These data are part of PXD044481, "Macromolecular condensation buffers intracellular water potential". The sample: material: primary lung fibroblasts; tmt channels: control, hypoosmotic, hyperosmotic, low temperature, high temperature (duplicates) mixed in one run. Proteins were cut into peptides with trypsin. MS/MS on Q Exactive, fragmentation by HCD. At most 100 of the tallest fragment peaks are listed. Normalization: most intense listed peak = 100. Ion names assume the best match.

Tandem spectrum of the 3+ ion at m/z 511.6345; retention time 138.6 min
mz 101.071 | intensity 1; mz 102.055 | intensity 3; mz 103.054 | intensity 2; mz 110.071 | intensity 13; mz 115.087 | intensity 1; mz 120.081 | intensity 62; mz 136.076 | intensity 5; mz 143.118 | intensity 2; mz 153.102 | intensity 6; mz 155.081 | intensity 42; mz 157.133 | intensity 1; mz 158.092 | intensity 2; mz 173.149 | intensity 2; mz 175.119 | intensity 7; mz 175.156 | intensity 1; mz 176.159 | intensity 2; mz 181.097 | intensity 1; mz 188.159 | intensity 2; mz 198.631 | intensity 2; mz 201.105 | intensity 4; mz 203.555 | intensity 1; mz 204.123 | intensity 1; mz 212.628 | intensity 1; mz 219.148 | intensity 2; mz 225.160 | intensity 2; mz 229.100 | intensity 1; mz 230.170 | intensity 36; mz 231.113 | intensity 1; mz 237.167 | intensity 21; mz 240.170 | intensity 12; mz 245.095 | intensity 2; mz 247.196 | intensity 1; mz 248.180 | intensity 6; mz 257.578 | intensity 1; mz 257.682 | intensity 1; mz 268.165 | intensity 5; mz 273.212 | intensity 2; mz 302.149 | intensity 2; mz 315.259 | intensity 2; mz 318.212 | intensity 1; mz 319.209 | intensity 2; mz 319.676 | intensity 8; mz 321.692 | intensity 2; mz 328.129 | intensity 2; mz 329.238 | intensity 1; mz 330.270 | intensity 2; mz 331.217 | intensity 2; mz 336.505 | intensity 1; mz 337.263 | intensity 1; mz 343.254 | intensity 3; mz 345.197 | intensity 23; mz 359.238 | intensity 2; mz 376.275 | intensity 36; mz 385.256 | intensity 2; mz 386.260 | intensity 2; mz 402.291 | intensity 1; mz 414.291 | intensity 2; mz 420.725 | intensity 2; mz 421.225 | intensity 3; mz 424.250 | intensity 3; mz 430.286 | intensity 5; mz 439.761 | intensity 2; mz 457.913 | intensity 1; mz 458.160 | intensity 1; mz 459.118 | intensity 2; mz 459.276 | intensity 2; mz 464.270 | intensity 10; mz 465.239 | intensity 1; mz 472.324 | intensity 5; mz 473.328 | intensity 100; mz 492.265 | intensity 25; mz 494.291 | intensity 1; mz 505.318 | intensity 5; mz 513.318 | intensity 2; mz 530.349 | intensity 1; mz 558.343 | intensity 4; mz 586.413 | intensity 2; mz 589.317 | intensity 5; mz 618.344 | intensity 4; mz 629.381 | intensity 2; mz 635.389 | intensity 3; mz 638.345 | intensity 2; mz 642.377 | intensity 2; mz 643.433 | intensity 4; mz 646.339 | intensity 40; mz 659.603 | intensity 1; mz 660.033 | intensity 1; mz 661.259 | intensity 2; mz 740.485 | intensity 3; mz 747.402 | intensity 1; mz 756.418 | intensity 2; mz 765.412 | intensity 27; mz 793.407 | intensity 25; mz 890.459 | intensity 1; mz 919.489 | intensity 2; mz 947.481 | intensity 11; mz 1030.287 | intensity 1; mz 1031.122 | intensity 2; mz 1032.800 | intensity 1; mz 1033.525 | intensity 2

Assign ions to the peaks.
376.28 = y1 +K[+229.1629] | 473.33 = y2 +P | 237.17 = y2++ | 586.41 = y3 +I | 643.43 = y4 +G | 740.49 = y5 +P | 345.20 = b1 +[+229.1629]-D | 492.27 = b2 +F | 589.32 = b3 +P | 646.34 = b4 +G | 793.41 = b5 +F | 890.46 = b6 +P | 947.48 = b7 +G | 464.27 = a2 | 618.34 = a4 | 765.41 = a5 | 919.49 = a7 | 155.08 = int. PG | 268.17 = int. PGI | 302.15 = int. FPG | 120.08 = imm(F) | 230.17 = intact tag

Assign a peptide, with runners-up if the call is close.
- [+229.1629]-DFPGFPGIPK[+229.1629] | 0.99

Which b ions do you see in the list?
b1, b2, b3, b4, b5, b6 and b7.